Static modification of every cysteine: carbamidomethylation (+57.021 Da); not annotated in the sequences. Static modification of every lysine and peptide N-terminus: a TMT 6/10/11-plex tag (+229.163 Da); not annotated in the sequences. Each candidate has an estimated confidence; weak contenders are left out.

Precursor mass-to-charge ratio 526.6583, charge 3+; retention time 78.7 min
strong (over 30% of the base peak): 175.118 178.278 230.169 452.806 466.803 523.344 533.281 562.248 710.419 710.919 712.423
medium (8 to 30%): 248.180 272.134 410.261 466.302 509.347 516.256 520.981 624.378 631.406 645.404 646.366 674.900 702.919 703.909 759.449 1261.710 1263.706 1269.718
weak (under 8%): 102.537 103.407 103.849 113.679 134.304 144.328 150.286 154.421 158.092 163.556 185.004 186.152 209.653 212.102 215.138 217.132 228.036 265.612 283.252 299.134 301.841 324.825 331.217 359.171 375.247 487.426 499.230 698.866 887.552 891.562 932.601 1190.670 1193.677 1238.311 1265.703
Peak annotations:
m/z 175.118: y1 +R
m/z 533.281: y4 +PFN
m/z 646.366: y5 +I
m/z 759.449: y6 +I
m/z 624.378: y8++ +MK
m/z 331.217: b1 +T
m/z 410.261: b3++ +MK
m/z 932.601: b4 +I
m/z 466.803: b4++
m/z 523.344: b5++ +I
m/z 645.404: b7++ +PF
m/z 158.092: y1-NH3
m/z 272.134: y2-NH3
m/z 516.256: y4-NH3
m/z 520.981: prec-NH3+++
m/z 359.171: internal PFN
m/z 230.169: intact tag
First choice: TMKIIPFNR
How sure: 0.99
Lower-ranked matches: none in contention
Monoisotopic mass: 1576.9529 Da
Mass error: +0.1 ppm
Backbone bonds with an ion: 6 of 8
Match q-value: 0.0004
Measured neutral mass: 1576.953 Da
Specificity: one end was not made by the enzyme
Stretches of unproven order: M2-K3, P6-F7

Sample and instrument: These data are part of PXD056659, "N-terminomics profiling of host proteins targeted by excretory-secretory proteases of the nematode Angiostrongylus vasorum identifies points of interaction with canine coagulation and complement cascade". Species listed for the study: Canis lupus familiaris and Angiostrongylus vasorum. Sample details: material: plasma (citrate); health: healthy; tmt channels: Angiostrongylus vasorum ESP-treated and PBS control, 5 dogs each; extract: post-polymer N-terminal peptides (TAILS). Digested with trypsin. The spectra come from Orbitrap Fusion Lumos, and fragmentation was by HCD.